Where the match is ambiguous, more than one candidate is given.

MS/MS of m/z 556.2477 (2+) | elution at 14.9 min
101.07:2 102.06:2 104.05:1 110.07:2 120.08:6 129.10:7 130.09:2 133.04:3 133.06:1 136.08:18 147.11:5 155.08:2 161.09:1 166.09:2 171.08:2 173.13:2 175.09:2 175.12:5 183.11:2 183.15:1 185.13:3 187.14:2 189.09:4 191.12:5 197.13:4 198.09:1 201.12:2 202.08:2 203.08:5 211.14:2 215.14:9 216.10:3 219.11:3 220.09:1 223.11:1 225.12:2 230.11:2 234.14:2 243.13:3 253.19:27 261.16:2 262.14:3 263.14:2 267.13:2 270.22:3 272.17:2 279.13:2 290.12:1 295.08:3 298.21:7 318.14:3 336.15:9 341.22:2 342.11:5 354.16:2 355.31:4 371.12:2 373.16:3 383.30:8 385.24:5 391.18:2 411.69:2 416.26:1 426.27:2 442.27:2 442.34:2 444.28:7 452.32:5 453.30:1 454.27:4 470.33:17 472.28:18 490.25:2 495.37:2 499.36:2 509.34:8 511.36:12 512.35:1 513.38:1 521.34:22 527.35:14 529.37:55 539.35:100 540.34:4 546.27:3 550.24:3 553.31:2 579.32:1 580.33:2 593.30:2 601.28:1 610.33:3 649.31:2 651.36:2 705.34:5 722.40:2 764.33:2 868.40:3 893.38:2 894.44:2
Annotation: 102.06 imm E, 120.08 imm F, 133.04 imm C(cam), 175.12 y1, 191.12 a2, 219.11 b2, 550.24 y5, 649.31 y6, 764.33 y7, 893.38 y8
Hits:
1. AFEDVSAC[Carbamidomethyl]GR (90%)
Chemical formula: C45H70N14O17S
Precursor mass error: +4.0 ppm
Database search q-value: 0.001
Neutral mass: 1110.481 Da

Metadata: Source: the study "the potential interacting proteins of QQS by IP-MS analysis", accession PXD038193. This one is from Arabidopsis thaliana. The study looks for proteins that interact with QQS in Arabidopsis anthers at flower stages 12-15. Anthers from plants overexpressing tagged QQS (35S:QQS-Flag or 35S:QQS-GFP) and from wild type were immunoprecipitated with anti-FLAG or anti-GFP and analysed by MS. Wild type serves as the background control for each tag. Sample conditions: material: anthers; time: flower stage 12-15; genotype: wild type; extract: anti-FLAG immunoprecipitation. Cleaved with trypsin. Recorded with HCD fragmentation (instrument: LTQ).